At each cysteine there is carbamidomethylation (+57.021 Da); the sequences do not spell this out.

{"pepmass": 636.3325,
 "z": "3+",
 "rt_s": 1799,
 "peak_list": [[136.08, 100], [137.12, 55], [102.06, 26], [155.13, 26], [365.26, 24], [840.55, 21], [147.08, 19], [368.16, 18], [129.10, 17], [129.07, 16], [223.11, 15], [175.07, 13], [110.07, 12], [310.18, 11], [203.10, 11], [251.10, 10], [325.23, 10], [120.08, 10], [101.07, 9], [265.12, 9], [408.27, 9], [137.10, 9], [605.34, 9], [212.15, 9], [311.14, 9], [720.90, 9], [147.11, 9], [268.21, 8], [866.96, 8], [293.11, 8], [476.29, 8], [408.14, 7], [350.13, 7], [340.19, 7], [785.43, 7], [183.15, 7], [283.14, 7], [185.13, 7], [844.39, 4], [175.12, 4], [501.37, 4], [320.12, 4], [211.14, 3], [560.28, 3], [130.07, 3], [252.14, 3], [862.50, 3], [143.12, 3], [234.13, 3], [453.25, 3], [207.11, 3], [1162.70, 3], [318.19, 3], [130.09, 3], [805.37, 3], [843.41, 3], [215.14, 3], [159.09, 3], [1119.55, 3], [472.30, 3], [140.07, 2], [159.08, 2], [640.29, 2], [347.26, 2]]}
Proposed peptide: SSYEDYADK(+8.01)PLEK(+8.01)PLK(+8.01), 0.99
Elemental formula: C67[13C]18H131N13[15N]6O29; Intensity explained: 54%; Cleavages seen: 9 of 15; Source protein: Bromodomain-containing protein 9 (BRD9, Q9H8M2); Measured neutral mass: 1905.976 Da
Identified fragments:
155.13 y1
268.21 y2
365.26 y3
501.37 y4
840.55 y7
1162.70 y10
720.90 y12^2
785.43 y13^2
866.96 y14^2
175.07 b2
137.12 y1-H2O
320.12 b3-H2O
147.08 a2
340.19 internal PLE
350.13 internal DYA
408.14 internal YED
476.29 internal K(+8.01)PLE
102.06 imm E
136.08 imm Y

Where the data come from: Species: Homo sapiens. Sample conditions: strain: HEK293T; material: nuclear extract pull-down; extract: mononucleosome pull-down, in-gel digest; bait: H2AK119ub1 mononucleosome and unmodified H2A mononucleosome mixed. Enzyme used for proteolysis: trypsin. Mass spectrometer: Q Exactive. Fragmentation method: HCD.